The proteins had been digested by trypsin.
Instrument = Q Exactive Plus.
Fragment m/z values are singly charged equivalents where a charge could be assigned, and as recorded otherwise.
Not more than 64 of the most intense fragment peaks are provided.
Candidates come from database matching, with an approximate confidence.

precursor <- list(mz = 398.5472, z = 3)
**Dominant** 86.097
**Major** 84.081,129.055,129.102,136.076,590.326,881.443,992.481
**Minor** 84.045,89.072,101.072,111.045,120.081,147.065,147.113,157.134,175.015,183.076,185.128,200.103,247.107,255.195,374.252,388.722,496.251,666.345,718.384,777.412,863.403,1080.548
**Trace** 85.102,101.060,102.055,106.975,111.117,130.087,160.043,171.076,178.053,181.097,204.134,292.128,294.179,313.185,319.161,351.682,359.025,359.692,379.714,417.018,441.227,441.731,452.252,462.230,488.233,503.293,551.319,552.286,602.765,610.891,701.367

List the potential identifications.
LAQYQSEARK
Estimated confidence: confident
Next best: n/a

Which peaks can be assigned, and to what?
  84.045 immonium E-H2O
  84.081 immonium K-NH3
  86.097 immonium L/I
  101.072 immonium Q
  102.055 immonium E
  129.102 y(1)-H2O
  130.087 y(1)-NH3
  136.076 immonium Y
  147.113 y(1)
  157.134 a(2)
  185.128 b(2)
  200.103 internal AQ
  292.128 internal QY
  313.185 b(3)
  359.692 y(6)++
  374.252 y(3)
  441.227 y(7)++
  496.251 y(8)-H2O++
  503.293 y(4)
  590.326 y(5)
  718.384 y(6)
  881.443 y(7)
  992.481 y(8)-NH3
  1080.548 y(9)

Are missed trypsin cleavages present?
1 left uncut: after R9.

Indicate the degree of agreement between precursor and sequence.
From the calculated m/z, 398.5473, an error of -0.2 ppm follows.